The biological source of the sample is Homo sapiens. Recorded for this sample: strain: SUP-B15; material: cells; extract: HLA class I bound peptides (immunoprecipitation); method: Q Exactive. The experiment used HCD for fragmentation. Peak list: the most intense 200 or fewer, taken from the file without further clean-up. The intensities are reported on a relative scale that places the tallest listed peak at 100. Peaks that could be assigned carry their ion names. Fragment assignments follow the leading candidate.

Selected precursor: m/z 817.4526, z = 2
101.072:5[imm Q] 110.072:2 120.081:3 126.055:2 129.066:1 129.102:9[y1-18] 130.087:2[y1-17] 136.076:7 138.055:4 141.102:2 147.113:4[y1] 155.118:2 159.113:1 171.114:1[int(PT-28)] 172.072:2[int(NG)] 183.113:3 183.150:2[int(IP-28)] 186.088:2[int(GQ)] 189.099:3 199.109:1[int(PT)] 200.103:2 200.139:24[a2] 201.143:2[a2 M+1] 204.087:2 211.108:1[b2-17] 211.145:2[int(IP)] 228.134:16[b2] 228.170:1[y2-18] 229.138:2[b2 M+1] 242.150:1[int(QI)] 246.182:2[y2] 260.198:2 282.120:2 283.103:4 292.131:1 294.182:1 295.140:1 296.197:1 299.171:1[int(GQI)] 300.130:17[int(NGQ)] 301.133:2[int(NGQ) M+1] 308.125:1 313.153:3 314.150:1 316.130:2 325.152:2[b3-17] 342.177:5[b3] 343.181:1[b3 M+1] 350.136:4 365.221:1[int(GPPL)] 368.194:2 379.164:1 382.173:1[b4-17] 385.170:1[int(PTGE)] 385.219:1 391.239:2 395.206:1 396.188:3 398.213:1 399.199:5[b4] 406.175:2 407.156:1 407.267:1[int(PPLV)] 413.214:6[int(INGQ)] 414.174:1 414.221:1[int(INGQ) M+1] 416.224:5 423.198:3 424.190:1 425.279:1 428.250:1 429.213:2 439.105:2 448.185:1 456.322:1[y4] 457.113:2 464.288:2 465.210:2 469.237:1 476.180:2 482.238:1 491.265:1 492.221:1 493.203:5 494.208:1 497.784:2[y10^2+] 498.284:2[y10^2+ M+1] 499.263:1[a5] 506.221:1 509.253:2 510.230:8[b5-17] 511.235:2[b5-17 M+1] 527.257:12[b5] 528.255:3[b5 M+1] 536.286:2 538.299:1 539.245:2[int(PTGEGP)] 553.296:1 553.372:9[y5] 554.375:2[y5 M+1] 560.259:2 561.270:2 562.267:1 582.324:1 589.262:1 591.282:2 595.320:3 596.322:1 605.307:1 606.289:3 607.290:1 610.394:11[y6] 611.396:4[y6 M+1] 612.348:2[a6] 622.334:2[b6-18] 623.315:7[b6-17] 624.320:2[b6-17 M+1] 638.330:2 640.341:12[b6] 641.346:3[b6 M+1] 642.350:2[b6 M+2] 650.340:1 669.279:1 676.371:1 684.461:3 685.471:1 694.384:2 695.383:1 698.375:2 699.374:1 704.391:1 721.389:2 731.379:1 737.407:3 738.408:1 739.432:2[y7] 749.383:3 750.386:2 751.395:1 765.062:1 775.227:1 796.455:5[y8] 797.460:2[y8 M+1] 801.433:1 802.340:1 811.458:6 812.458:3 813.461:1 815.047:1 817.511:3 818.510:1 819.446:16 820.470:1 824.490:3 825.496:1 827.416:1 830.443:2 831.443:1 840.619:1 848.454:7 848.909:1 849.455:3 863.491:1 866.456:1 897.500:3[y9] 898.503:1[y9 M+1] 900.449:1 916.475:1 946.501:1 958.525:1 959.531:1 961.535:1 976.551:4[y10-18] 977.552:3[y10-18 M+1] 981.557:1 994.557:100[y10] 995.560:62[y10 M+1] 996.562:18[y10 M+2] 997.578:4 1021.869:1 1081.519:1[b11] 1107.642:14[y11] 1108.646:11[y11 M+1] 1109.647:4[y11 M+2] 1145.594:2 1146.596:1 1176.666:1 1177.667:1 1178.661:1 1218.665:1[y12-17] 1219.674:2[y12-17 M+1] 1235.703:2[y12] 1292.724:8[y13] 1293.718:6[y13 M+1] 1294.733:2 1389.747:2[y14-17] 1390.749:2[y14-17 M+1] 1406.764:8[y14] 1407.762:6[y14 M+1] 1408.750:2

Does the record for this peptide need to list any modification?
No.

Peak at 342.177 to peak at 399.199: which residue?
The gap equals 57.022 and corresponds to glycine (G), which has a residue mass of 57.021.

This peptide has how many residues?
The peptide is 16 residues long.

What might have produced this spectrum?
NINGQIPTGEGPPLVK
Probability correct: 99%